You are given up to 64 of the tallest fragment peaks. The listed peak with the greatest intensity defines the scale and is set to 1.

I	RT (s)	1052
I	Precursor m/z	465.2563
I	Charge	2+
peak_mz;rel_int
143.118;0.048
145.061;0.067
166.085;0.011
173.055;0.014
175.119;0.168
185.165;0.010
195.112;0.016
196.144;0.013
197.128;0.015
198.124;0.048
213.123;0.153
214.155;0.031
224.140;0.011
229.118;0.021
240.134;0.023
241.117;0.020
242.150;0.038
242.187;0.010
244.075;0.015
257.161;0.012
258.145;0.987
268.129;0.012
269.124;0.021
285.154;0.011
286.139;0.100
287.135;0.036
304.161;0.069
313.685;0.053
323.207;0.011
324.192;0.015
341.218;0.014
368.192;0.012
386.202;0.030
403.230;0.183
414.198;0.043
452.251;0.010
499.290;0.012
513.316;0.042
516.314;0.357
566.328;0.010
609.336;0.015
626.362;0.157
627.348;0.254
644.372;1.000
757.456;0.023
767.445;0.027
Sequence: [+57.0215]-DIQIVER (0.80); or D[+57.0215]IQIVER (0.10)
Protein match: ADAMTS-like protein 2 (Adamtsl2, Q7TSK7); Protein positions: 241-247; Measured neutral mass: 928.498 Da
Peak labels, taking the likeliest candidate:
  175.119 y1 +R
  304.161 y2 +E
  403.230 y3 +V
  516.314 y4 +I
  644.372 y5 +Q
  757.456 y6 +I
  173.055 b1 +[+57.0215]-D
  286.139 b2 +I
  414.198 b3 +Q
  287.135 y2-NH3
  499.290 y4-NH3
  627.348 y5-NH3
  313.685 y5-H2O++
  268.129 b2-H2O
  145.061 a1
  258.145 a2
  386.202 a3
  214.155 internal-IQ-CO
  229.118 internal-VE
  242.150 internal-IQ
  341.218 internal-QIV

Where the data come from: Material from Mus musculus was analysed. Sample conditions: strain: HEK293T (expression host); material: purified recombinant ADAMTSL2-Myc-6xHis protein. The digest was prepared with trypsin. The peptide ions were fragmented by HCD; the mass spectrometer was Q Exactive.